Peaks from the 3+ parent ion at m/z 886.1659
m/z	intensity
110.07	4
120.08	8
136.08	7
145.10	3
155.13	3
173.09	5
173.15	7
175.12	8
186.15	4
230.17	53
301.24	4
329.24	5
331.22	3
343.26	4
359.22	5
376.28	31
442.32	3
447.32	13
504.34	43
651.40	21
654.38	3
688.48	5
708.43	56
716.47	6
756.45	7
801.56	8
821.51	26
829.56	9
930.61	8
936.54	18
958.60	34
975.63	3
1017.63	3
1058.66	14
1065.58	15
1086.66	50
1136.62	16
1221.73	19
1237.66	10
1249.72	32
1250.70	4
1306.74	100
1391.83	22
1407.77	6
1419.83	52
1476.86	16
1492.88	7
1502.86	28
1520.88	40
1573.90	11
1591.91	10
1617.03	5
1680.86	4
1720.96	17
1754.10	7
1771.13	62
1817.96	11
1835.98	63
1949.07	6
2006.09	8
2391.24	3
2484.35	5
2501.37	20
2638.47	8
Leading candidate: [TMT6plex]-EK[TMT6plex]IEQYGLTAEDLGFGAK[TMT6plex] [0.99]
Modifications: a TMT 6/10/11-plex tag on the N-terminus, a TMT 6/10/11-plex tag on K2 and a TMT 6/10/11-plex tag on K18
Formula: C112[13C]12H197N24[15N]3O36
Cleavages seen: 17 of 17
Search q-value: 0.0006
Organism: Cupriavidus necator
Neutral mass: 2655.476 Da
Order taken from the database: none
Ions assigned: 376.28 -> y1, 447.32 -> y2, 504.34 -> y3, 651.40 -> y4, 708.43 -> y5, 821.51 -> y6, 936.54 -> y7, 1065.58 -> y8, 1136.62 -> y9, 1237.66 -> y10, 1407.77 -> y12, 359.22 -> b1, 716.47 -> b2, 829.56 -> b3, 958.60 -> b4, 1086.66 -> b5, 1249.72 -> b6, 1306.74 -> b7, 1419.83 -> b8, 1520.88 -> b9, 1591.91 -> b10, 1720.96 -> b11, 1835.98 -> b12, 1949.07 -> b13, 2006.09 -> b14, 1502.86 -> b9-H2O, 1573.90 -> b10-H2O, 1817.96 -> b12-H2O, 331.22 -> a1, 688.48 -> a2, 801.56 -> a3, 930.61 -> a4, 1058.66 -> a5, 1221.73 -> a6, 1391.83 -> a8, 1492.88 -> a9, 145.10 -> int(TA-CO), 173.09 -> int(TA), 120.08 -> imm. F, 136.08 -> imm. Y, 230.17 -> intact tag

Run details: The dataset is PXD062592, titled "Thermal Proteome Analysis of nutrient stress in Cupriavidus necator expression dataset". The sample analysed here came from Cupriavidus necator H16. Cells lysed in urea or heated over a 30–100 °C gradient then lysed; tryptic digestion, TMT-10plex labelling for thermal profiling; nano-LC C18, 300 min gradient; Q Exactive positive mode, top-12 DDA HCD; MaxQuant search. Recorded for this sample: strain: H16; material: cells. The enzyme used for digestion was trypsin. What were the spectra measured on? Q Exactive. Note that fragments of known charge are reported as if singly charged.